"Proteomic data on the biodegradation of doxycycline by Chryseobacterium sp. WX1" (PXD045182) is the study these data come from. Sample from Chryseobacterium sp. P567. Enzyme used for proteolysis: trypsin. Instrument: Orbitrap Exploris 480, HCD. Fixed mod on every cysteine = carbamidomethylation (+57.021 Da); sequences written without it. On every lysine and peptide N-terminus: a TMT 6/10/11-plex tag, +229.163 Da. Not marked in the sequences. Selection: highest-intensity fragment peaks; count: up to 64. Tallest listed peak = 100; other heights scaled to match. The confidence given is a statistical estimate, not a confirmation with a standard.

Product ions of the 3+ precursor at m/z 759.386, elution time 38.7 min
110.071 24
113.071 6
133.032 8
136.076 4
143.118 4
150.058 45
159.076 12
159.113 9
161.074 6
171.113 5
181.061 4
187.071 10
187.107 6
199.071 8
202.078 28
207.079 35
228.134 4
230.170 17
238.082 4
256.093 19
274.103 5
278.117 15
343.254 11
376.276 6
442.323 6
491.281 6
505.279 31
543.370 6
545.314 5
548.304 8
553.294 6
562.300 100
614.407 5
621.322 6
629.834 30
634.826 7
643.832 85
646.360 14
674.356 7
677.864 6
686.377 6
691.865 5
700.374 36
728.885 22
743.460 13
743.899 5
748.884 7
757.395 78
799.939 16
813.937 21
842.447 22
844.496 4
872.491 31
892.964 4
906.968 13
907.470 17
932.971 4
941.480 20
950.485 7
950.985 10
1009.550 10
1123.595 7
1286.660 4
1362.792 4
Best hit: IVTAEEHNYLGGLGESVAGM (moderate) / IVTAEEHNYIGGLGESVAGM (very low)
Fragment ions for the leading candidate: y1 150.06, y2 207.08, y3 278.12, b1 343.25, b2 442.32, b3 543.37, b4 614.41, b6 872.49, b7 1009.55, b7^2 505.28, b8 1123.60, b8^2 562.30, b9 1286.66, b9^2 643.83, b10^2 700.37, b11^2 728.89, b12^2 757.40, b13^2 813.94, b14^2 842.45, b15^2 906.97, b16^2 950.49, b8-H2O^2 553.29, b9-H2O^2 634.83, b10-NH3^2 691.87, b12-NH3^2 748.88, b16-H2O^2 941.48, a6 844.50, int(LG-CO) 143.12, int(GE-CO) 159.08, int(SV-CO) 159.11, int(LG) 171.11, int(GE) 187.07, int(SV) 187.11, int(LGG) 228.13, int(GES-H2O) 256.09, int(GES) 274.10, imm(H) 110.07, imm(Y) 136.08, tag ion 230.17, b15^2 isotope 907.47, b16^2 isotope 950.99